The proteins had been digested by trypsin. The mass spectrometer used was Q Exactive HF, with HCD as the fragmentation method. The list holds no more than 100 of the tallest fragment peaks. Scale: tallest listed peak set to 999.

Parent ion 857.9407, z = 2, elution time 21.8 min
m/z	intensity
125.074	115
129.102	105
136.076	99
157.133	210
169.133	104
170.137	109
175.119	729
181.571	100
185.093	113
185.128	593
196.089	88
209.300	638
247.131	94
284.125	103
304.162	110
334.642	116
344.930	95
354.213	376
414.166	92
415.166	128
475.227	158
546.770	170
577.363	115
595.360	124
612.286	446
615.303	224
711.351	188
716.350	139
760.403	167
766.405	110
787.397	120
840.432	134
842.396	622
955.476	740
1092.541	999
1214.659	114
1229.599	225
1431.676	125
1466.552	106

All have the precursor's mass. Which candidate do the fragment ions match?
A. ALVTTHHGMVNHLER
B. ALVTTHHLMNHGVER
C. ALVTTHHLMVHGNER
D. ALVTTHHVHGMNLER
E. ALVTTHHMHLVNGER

Option: C; peptide: ALVTTHHLMVHGNER. The number of matched b and y ions is 11 for A, 13 for B, 15 for C, 11 for D and 12 for E.

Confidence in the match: 99%
Peak identities:
mz,ion
157.133,a2
175.119,y1
185.128,b2
304.162,y2
475.227,y4
546.770,y9^2
612.286,y5
615.303,y10^2
711.351,y6
716.350,y12^2
760.403,b7
842.396,y7
955.476,y8
1092.541,y9
1229.599,y10
1431.676,y12